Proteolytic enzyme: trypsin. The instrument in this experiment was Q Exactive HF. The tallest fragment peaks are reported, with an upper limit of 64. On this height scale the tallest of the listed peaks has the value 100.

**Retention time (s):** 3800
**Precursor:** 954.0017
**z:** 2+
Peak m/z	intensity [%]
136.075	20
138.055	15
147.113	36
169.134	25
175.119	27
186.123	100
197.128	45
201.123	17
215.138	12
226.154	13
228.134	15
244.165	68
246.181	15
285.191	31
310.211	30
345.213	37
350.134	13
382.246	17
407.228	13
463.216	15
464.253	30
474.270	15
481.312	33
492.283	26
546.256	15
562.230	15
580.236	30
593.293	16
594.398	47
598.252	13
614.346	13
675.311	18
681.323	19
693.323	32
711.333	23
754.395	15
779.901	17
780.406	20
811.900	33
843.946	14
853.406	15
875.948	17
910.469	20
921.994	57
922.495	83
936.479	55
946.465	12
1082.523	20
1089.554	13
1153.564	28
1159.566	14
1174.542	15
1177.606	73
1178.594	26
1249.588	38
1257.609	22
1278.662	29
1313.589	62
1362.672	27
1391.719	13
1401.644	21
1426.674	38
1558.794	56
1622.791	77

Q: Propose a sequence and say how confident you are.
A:
- VGKPVIC(cam)ATQM(ox)LESMVK	very likely

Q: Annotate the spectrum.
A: 922.495 = precursor-CH4SO++ M+1, 1622.791 = y14, 1313.589 = y11, 921.994 = precursor-CH4SO++, 1558.794 = y14-CH4SO, 594.398 = b6, 1426.674 = y12, 1249.588 = y11-CH4SO, 147.113 = y1, 811.900 = y14++, 481.312 = b5, 285.191 = b3, 464.253 = y4, 310.211 = internal PVI, 1153.564 = y10, 1362.672 = y12-CH4SO, 1082.523 = y9, 780.406 = y14-CH4SO++ M+1, 875.948 = y15++, 382.246 = b4, 779.901 = y14-CH4SO++, 593.293 = y5, 246.181 = y2, 853.406 = y7, 843.946 = y15-CH4SO++, 1089.554 = y10-CH4SO

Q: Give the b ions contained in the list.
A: b3, b4, b5 and b6.

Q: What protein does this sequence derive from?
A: Pyruvate kinase (A0A7M7G204), residues 368 to 384; it is shared, with other genes numbering 2.

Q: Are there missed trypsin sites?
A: Count: 0.

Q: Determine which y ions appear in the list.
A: y1, y2, y4, y5, y7, y9, y10, y11, y12, y14 and y15.